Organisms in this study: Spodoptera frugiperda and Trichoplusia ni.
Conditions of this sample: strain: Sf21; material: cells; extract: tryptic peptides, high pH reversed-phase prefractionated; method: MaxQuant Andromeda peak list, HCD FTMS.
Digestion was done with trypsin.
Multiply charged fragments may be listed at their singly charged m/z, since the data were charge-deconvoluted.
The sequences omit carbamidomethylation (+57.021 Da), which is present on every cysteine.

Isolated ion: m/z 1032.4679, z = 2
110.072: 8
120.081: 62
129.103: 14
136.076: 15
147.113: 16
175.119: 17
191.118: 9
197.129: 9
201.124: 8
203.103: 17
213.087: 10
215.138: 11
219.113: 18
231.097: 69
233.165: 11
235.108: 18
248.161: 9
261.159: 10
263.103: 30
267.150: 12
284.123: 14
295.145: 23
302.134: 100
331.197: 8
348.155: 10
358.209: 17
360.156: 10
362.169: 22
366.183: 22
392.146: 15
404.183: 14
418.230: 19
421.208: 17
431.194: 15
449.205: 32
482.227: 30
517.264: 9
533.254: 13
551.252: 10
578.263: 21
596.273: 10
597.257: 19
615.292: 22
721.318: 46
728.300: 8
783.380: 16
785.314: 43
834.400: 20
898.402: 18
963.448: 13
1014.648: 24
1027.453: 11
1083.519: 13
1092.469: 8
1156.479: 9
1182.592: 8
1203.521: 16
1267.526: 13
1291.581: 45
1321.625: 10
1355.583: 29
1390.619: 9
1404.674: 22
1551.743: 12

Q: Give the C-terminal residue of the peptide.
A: The residue is lysine (K).

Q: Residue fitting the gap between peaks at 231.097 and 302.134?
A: The observed gap, 71.037, agrees with the residue mass of alanine (A), 71.037.

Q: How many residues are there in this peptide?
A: 18 residues in total.

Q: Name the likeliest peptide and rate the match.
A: TEAFFIAQEEIGMDSM(+15.99)TK (firm)

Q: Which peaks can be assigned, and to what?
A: 120.081 immonium F, 129.103 y(1)-H2O, 147.113 y(1), 191.118 int AF-CO, 203.103 a(2), 213.087 b(2)-H2O, 219.113 int AF, 231.097 b(2), 233.165 int FI-CO, 248.161 y(2), 261.159 int FI, 267.150 int FF-CO, 284.123 b(3)-H2O, 295.145 int FF, 302.134 b(3), 331.197 y(3)-CH4SO, 348.155 int EAF, 366.183 int AFF, 418.230 y(4)-CH4SO, 421.208 a(4), 431.194 b(4)-H2O, 449.205 b(4), 482.227 y(4), 533.254 y(5)-CH4SO, 578.263 b(5)-H2O, 596.273 b(5), 597.257 y(5), 721.318 y(7)-CH4SO, 728.300 y(6), 785.314 y(7), 834.400 y(8)-CH4SO, 898.402 y(8), 963.448 y(9)-CH4SO, 1027.453 y(9), 1156.479 y(10), 1267.526 y(11)-NH3, 1291.581 y(12)-CH4SO, 1355.583 y(12), 1404.674 y(13)-CH4SO, 1551.743 y(14)-CH4SO

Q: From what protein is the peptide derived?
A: V-type proton ATPase subunit a (LOC118268152, A0A9R0EBH8, Spodoptera frugiperda), residues 135 to 152; the same sequence is also encoded elsewhere (other genes: 1).

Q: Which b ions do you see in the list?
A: b2, b3, b4 and b5.

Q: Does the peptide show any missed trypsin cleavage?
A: No missed sites.

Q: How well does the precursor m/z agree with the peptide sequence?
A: Error in ppm: -0.7 (calculated m/z 1032.4686).